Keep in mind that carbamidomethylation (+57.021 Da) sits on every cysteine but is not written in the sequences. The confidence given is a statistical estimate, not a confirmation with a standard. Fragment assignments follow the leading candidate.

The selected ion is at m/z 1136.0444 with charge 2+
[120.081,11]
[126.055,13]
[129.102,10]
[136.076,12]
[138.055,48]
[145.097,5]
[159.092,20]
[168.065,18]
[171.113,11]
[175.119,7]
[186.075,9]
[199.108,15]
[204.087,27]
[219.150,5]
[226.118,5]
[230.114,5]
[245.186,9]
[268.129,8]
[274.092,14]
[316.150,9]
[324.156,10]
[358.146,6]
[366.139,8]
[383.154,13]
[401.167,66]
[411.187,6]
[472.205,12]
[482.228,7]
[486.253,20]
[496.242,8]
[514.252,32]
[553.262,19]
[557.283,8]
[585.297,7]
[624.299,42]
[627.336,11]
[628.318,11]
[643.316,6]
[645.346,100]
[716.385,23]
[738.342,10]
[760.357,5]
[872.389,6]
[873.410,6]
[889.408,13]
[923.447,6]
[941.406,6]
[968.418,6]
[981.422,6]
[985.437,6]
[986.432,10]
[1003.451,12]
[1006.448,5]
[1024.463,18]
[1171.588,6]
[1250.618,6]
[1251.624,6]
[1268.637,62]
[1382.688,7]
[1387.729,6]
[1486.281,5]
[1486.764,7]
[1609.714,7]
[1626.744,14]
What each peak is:
245.186,y2
645.346,y6
716.385,y7
1171.588,y12
1268.637,y13
1382.688,y14
171.113,b2
889.408,b9
1003.451,b10
1626.744,b17
627.336,y6-H2O
1250.618,y13-H2O
628.318,b7-H2O
872.389,b9-NH3
985.437,b10-H2O
986.432,b10-NH3
1609.714,b17-NH3
230.114,SAA internal
316.150,SDL internal
324.156,PPE internal
401.167,PTSD internal
411.187,PPES internal
482.228,PPESA internal
514.252,PTSDL internal
553.262,PPESAA internal
1251.624,y13-H2O isotope
First choice: GIMTTAANENPPESAAAPTSDLL 0.90
Chemical formula: C95H155N25O37S; Share of listed intensity explained: 52%; Bond coverage: 7 of 22; Measured neutral mass: 2270.074 Da

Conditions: Species sampled: Dicentrarchus labrax. The sample: material: blood serum. Peptides were produced with trypsin as the protease. The instrument was Orbitrap Exploris 480.